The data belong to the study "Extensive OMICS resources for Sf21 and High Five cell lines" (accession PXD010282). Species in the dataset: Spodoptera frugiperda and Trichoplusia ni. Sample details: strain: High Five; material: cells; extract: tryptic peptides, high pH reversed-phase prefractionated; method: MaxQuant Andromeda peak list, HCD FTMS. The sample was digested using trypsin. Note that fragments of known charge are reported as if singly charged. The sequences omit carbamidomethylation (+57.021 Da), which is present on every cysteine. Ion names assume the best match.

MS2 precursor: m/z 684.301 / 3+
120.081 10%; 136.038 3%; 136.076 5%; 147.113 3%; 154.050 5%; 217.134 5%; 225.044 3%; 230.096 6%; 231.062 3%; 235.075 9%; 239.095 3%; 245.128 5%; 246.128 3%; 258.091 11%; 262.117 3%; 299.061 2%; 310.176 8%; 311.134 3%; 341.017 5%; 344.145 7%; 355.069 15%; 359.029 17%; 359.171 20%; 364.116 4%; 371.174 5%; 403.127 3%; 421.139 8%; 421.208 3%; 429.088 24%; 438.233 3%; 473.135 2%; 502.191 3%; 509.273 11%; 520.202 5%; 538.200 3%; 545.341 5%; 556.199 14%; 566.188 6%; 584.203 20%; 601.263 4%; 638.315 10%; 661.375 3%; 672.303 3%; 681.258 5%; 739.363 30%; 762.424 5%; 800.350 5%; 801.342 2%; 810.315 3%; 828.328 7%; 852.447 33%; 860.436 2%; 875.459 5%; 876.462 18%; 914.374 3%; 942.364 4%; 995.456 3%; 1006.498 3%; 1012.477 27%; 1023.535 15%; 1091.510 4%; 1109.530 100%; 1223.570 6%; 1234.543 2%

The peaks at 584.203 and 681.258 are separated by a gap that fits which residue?
A difference of 97.055 is observed; it matches proline (P), residue mass 97.053.

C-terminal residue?
K, lysine.

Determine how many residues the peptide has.
Residues: 17.

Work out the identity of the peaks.
- 120.08: imm F
- 136.08: imm Y
- 147.11: y1
- 217.13: PF-28 internal
- 230.10: PC-28 internal
- 235.08: b2
- 245.13: PF internal
- 258.09: PC internal
- 262.12: FN internal
- 310.18: y2
- 359.17: PFN internal
- 364.12: b3
- 371.17: PCL internal
- 403.13: b4-18
- 421.14: b4
- 421.21: y3-17
- 438.23: y3
- 509.27: y4
- 520.20: b5-64
- 566.19: b5-18
- 584.20: b5
- 601.26: PCLTE internal
- 638.32: y5
- 672.30: PCLTEA internal
- 681.26: b6
- 739.36: y6
- 810.32: b7-18
- 828.33: b7
- 852.45: y7
- 914.37: a8
- 942.36: b8
- 995.46: y8-17
- 1012.48: y8
- 1091.51: y9-18
- 1109.53: y9
- 1223.57: y10

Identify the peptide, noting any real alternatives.
  SM(+15.99)EGYPFNPCLTEAQYK (confidence 0.99)

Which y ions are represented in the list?
y1, y2, y3, y4, y5, y6, y7, y8, y9 and y10.

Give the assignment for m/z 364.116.
Ion b3 is the peak at m/z 364.116: the first 3 residues (SME), charge 1+.